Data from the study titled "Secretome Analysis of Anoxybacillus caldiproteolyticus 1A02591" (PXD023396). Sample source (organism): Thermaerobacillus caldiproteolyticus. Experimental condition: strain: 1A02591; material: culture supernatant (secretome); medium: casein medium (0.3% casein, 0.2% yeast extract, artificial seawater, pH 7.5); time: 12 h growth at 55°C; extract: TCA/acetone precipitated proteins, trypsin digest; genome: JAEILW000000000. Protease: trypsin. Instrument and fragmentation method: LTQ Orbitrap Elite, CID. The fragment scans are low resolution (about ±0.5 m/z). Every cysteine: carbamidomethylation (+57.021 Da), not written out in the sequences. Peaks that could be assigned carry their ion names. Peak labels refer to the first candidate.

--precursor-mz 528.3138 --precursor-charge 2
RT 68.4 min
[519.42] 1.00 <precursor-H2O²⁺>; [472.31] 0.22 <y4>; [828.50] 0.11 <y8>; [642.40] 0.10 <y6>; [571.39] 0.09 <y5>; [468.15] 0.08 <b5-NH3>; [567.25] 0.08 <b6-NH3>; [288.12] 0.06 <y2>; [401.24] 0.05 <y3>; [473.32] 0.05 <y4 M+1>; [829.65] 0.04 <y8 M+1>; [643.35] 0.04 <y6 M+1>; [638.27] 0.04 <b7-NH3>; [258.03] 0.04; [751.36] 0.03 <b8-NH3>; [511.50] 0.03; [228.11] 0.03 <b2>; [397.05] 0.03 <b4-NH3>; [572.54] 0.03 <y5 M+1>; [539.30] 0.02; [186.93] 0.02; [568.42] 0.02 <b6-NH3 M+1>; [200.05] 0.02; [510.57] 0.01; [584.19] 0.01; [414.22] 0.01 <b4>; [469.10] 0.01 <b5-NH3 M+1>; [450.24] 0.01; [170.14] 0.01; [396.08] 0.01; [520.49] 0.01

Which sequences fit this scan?
QVGEAVAILR - 0.99